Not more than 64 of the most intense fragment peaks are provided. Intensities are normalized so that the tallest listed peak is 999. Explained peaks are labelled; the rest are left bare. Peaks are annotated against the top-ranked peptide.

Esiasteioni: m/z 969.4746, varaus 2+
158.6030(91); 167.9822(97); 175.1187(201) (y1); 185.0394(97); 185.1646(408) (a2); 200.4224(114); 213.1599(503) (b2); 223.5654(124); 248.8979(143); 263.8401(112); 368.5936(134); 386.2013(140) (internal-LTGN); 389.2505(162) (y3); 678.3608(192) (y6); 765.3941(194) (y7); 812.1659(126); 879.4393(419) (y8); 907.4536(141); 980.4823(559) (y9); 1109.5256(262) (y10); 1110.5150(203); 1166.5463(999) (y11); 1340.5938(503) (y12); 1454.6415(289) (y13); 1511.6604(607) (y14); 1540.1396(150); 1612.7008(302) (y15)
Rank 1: VLLTGNC[+71.0371]GETNSGTMTLR [0.90]
Chemical formula: C78H136N24O29S2
Calculated mass: 1936.9346 Da
Mass error: +0.0 ppm
Explained intensity: 79%
Bonds covered: 13 of 17
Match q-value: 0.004
Observed mass: 1936.935 Da
Order not fixed by the main ion series: V1-L2, G13-M15, T16-L17

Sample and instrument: Taxon: Flavobacterium johnsoniae UW101. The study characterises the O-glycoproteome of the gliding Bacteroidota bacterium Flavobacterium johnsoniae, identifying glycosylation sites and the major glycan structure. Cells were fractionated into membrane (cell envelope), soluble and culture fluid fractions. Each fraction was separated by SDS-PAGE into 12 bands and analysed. Recorded for this sample: strain: UW101; extract: SDS-PAGE gel bands, trypsin digest. Enzymatic digestion was performed using trypsin. Acquired on Orbitrap Fusion Lumos.